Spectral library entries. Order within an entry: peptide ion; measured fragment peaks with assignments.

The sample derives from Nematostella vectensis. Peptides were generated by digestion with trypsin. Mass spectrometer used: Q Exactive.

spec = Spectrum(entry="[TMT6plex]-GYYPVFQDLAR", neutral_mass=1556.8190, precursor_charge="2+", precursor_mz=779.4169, peakList=[
    (110.07, 8),
    (112.09, 11, "imm(R-NH3)"),
    (116.07, 7),
    (120.08, 22, "imm(F)"),
    (136.08, 9, "imm(Y)"),
    (158.09, 15, "y1-NH3"),
    (169.13, 7, "int(PV-CO)"),
    (175.09, 9),
    (175.12, 89, "y1"),
    (176.16, 13),
    (188.16, 12),
    (197.13, 7, "int(PV)"),
    (229.13, 8, "y2-NH3"),
    (230.17, 100, "tag ion"),
    (246.15, 6, "y2"),
    (259.20, 6, "a1"),
    (274.19, 37),
    (276.13, 6, "int(FQ)"),
    (287.19, 18, "b1"),
    (301.24, 33),
    (329.24, 53),
    (350.20, 7),
    (359.24, 48, "y3"),
    (376.27, 7),
    (391.16, 12, "int(FQD)"),
    (403.23, 31),
    (422.26, 20, "a2"),
    (428.31, 19),
    (450.25, 34, "b2"),
    (501.29, 10),
    (515.34, 19),
    (585.32, 18, "a3"),
    (587.28, 7, "int(PVFQD)"),
    (613.32, 45, "b3"),
    (614.40, 14),
    (681.33, 7),
    (685.44, 23),
    (710.37, 9, "b4"),
    (727.39, 14),
    (749.39, 6, "y6"),
    (781.44, 10, "a5"),
    (784.51, 28),
    (809.44, 35, "b5"),
    (810.37, 7),
    (872.48, 6),
    (883.58, 12),
    (923.45, 8),
    (943.52, 11),
    (945.51, 37, "y8"),
    (956.50, 10, "b6"),
    (1036.54, 7),
    (1042.55, 12),
    (1108.57, 12, "y9"),
    (1113.59, 8),
    (1129.62, 15),
    (1182.61, 8),
    (1199.59, 21, "b8"),
    (1200.62, 9),
    (1228.68, 17),
    (1328.62, 8),
    (1398.79, 7),
    (1399.67, 19),
    (1399.78, 22),
    (1401.70, 11)
])
Match probability: 0.99

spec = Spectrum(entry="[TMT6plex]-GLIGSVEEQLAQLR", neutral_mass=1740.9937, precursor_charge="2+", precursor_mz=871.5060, peakList=[
    (101.07, 14, "imm(Q)"),
    (102.05, 10, "imm(E)"),
    (110.07, 12),
    (112.09, 7, "imm(R-NH3)"),
    (116.07, 4),
    (120.08, 10),
    (136.08, 8),
    (156.11, 5),
    (158.09, 12, "y1-NH3"),
    (173.15, 4),
    (175.12, 72, "y1"),
    (186.15, 5),
    (188.16, 5),
    (200.10, 8, "int(AQ)"),
    (202.11, 4),
    (230.17, 67, "tag ion"),
    (240.10, 5, "int(EQ-H2O)"),
    (258.11, 6, "int(EQ)"),
    (259.20, 9, "a1"),
    (271.18, 16, "y2-NH3"),
    (287.19, 48, "b1"),
    (313.19, 7, "int(QLA)"),
    (369.74, 5),
    (372.28, 49, "a2"),
    (376.27, 10),
    (378.74, 4),
    (381.22, 6),
    (382.21, 5),
    (387.15, 4, "int(EEQ)"),
    (399.23, 6, "y3-NH3"),
    (400.27, 100, "b2"),
    (416.26, 8, "y3"),
    (443.26, 11),
    (485.36, 20, "a3"),
    (487.30, 10, "y4"),
    (507.79, 14),
    (513.36, 51, "b3"),
    (570.38, 23, "b4"),
    (571.81, 5),
    (600.39, 19, "y5"),
    (628.36, 10),
    (629.42, 7, "a5"),
    (639.40, 6, "b5-H2O"),
    (657.41, 29, "b5"),
    (728.44, 29, "y6"),
    (738.47, 6, "b6-H2O"),
    (756.48, 33, "b6"),
    (857.48, 26, "y7"),
    (885.52, 38, "b7"),
    (986.52, 18, "y8"),
    (1014.56, 31, "b8"),
    (1085.59, 15, "y9"),
    (1114.63, 6, "a9"),
    (1142.62, 38, "b9"),
    (1172.62, 20, "y10"),
    (1229.64, 89, "y11"),
    (1255.71, 19, "b10"),
    (1326.74, 14, "b11"),
    (1342.73, 53, "y12"),
    (1454.80, 9, "b12"),
    (1512.83, 26),
    (1567.85, 12),
    (1584.87, 86),
    (1723.98, 28)
])
Match probability: 0.99

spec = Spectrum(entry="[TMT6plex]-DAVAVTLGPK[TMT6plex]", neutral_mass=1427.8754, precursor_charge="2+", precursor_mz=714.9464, peakList=[
    (110.07, 32),
    (120.08, 8),
    (136.08, 6),
    (138.05, 4),
    (140.05, 33),
    (150.05, 3),
    (158.14, 8),
    (164.05, 3),
    (168.06, 7),
    (175.12, 14),
    (176.16, 19),
    (188.16, 12),
    (229.17, 5),
    (230.17, 100, "tag ion"),
    (248.18, 14),
    (266.08, 6),
    (273.21, 7),
    (284.09, 3),
    (307.10, 7),
    (316.20, 5),
    (325.11, 4),
    (345.20, 42, "b1"),
    (369.21, 5, "int(TLGP)"),
    (373.22, 8),
    (376.27, 29, "y1"),
    (416.23, 52, "b2"),
    (473.33, 54, "y2"),
    (486.30, 3),
    (487.31, 17, "a3"),
    (504.33, 4),
    (513.25, 3),
    (515.30, 53, "b3"),
    (530.35, 86, "y3"),
    (556.36, 4),
    (558.34, 6, "a4"),
    (586.34, 75, "b4"),
    (643.43, 35, "y4"),
    (657.41, 6, "a5"),
    (682.86, 3),
    (685.41, 48, "b5"),
    (692.93, 4),
    (705.94, 11, "p-H2O++"),
    (742.42, 5),
    (744.48, 50, "y5"),
    (768.44, 18, "b6-H2O"),
    (775.47, 16),
    (786.45, 37, "b6"),
    (826.45, 3),
    (843.55, 21, "y6"),
    (855.51, 4),
    (881.52, 15, "b7-H2O"),
    (899.54, 15, "b7"),
    (914.58, 32, "y7"),
    (956.56, 20, "b8"),
    (1013.65, 9, "y8"),
    (1052.50, 5),
    (1084.69, 13, "y9"),
    (1199.71, 7),
    (1253.73, 6),
    (1270.60, 5),
    (1270.74, 17),
    (1271.60, 19),
    (1271.74, 59),
    (1411.71, 4)
])
Match probability: 0.99

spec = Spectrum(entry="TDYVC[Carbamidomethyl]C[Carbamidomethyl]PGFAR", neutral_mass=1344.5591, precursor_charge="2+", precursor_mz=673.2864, peakList=[
    (110.07, 4),
    (112.09, 2, "imm(R-NH3)"),
    (120.08, 2, "imm(F)"),
    (133.04, 8, "imm(C(cam))"),
    (136.08, 100, "imm(Y)"),
    (138.05, 5),
    (140.05, 25),
    (150.05, 3),
    (155.08, 3, "int(PG)"),
    (158.09, 3, "y1-NH3"),
    (164.05, 4),
    (168.06, 7),
    (171.08, 8),
    (175.12, 18, "y1"),
    (176.16, 5),
    (178.06, 7),
    (188.16, 3),
    (189.09, 10, "a2"),
    (217.08, 34, "b2"),
    (230.17, 26),
    (235.14, 14, "int(YV-CO)"),
    (246.16, 4, "y2"),
    (248.18, 5),
    (251.10, 4, "int(DY-CO)"),
    (260.10, 2, "int(VC[Carbamidomethyl])"),
    (263.14, 3, "int(YV)"),
    (266.08, 4),
    (273.21, 3),
    (274.15, 2, "y5++"),
    (279.10, 3, "int(DY)"),
    (284.09, 2),
    (287.19, 3),
    (301.21, 2),
    (302.15, 4, "int(PGF)"),
    (307.10, 4),
    (321.07, 6, "int(C[Carbamidomethyl]C[Carbamidomethyl])"),
    (334.14, 3),
    (355.19, 3),
    (362.13, 3, "b3-H2O"),
    (369.21, 3),
    (373.19, 3, "int(PGFA)"),
    (376.27, 7),
    (380.14, 17, "b3"),
    (404.79, 2),
    (434.18, 2, "y7++"),
    (450.24, 3, "y4"),
    (461.24, 3),
    (473.33, 9),
    (487.26, 3),
    (530.27, 10, "y5-NH3"),
    (547.30, 32, "y5"),
    (562.28, 4),
    (651.38, 3),
    (690.30, 2, "y6-NH3"),
    (707.33, 19, "y6"),
    (772.42, 2),
    (773.53, 4),
    (784.51, 4),
    (850.33, 4, "y7-NH3"),
    (867.36, 58, "y7"),
    (873.47, 3),
    (966.42, 22, "y8"),
    (1129.49, 8, "y9"),
    (1187.68, 4)
])
Match probability: 0.99